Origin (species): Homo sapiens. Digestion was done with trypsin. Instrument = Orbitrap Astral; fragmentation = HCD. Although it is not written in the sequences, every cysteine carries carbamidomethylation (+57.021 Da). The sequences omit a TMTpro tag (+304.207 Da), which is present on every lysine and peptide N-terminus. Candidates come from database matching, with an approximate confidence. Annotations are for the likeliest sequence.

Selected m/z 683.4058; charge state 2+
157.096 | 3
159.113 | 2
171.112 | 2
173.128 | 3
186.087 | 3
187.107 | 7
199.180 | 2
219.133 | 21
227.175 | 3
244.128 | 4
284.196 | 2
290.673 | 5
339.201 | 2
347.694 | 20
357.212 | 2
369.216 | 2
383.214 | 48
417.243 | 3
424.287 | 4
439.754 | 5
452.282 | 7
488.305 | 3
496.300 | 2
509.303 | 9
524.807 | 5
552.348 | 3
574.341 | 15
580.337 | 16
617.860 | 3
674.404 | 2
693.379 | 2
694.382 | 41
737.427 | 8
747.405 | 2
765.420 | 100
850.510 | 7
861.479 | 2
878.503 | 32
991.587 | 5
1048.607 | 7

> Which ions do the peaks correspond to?
219.133: y_2 +SL, 488.305: y_5 +LGV, 452.282: b_1 +F, 509.303: b_2 +G, 580.337: b_3 +A, 694.382: b_4 +N, 765.420: b_5 +A, 878.503: b_6 +I, 991.587: b_7 +L, 1048.607: b_8 +G, 357.212: y_4-H2O, 747.405: b_5-H2O, 861.479: b_6-NH3, 424.287: a_1, 552.348: a_3, 737.427: a_5, 850.510: a_6, 674.404: parent-H2O^2, 157.096: int GV, 159.113: int VS-CO, 171.112: int LG, 186.087: int AN, 187.107: int VS, 199.180: int IL-CO, 227.175: int IL, 244.128: int GVS, 284.196: int ILG

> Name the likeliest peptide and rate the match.
FGANAILGVSL, 0.99